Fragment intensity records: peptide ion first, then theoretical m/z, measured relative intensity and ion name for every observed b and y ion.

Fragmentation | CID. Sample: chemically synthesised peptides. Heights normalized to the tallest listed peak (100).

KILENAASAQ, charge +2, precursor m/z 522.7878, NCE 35
Mz=147.076 ab=3 ion=y_1
Mz=218.114 ab=19 ion=y_2
Mz=242.186 ab=3 ion=b_2
Mz=305.146 ab=24 ion=y_3
Mz=355.270 ab=14 ion=b_3
Mz=376.183 ab=17 ion=y_4
Mz=414.235 ab=2 ion=b_8^2+
Mz=447.220 ab=11 ion=y_5
Mz=449.753 ab=4 ion=b_9^2+
Mz=484.313 ab=19 ion=b_4
Mz=561.263 ab=16 ion=y_6
Mz=598.356 ab=8 ion=b_5
Mz=669.393 ab=26 ion=b_6
Mz=690.305 ab=17 ion=y_7
Mz=740.430 ab=64 ion=b_7
Mz=803.389 ab=9 ion=y_8
Mz=827.462 ab=46 ion=b_8
Mz=898.499 ab=100 ion=b_9

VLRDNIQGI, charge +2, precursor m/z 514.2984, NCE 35
Mz=189.123 ab=37 ion=y_2
Mz=213.160 ab=7 ion=b_2
Mz=299.669 ab=14 ion=b_5^2+
Mz=317.182 ab=22 ion=y_3
Mz=356.211 ab=7 ion=b_6^2+
Mz=369.261 ab=12 ion=b_3
Mz=408.222 ab=1 ion=y_7^2+
Mz=420.240 ab=75 ion=b_7^2+
Mz=430.266 ab=6 ion=y_4
Mz=448.751 ab=39 ion=b_8^2+
Mz=464.764 ab=3 ion=y_8^2+
Mz=484.288 ab=10 ion=b_4
Mz=544.309 ab=2 ion=y_5
Mz=598.331 ab=8 ion=b_5
Mz=659.336 ab=9 ion=y_6
Mz=711.415 ab=59 ion=b_6
Mz=815.437 ab=16 ion=y_7
Mz=839.473 ab=100 ion=b_7
Mz=896.495 ab=11 ion=b_8

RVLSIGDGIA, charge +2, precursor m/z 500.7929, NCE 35
Mz=369.261 ab=6 ion=b_3
Mz=399.727 ab=8 ion=b_8^2+
Mz=432.209 ab=3 ion=y_5
Mz=456.293 ab=100 ion=b_4
Mz=545.293 ab=2 ion=y_6
Mz=569.377 ab=5 ion=b_5
Mz=626.398 ab=1 ion=b_6
Mz=632.325 ab=3 ion=y_7
Mz=741.425 ab=2 ion=b_7
Mz=798.447 ab=26 ion=b_8
Mz=911.531 ab=1 ion=b_9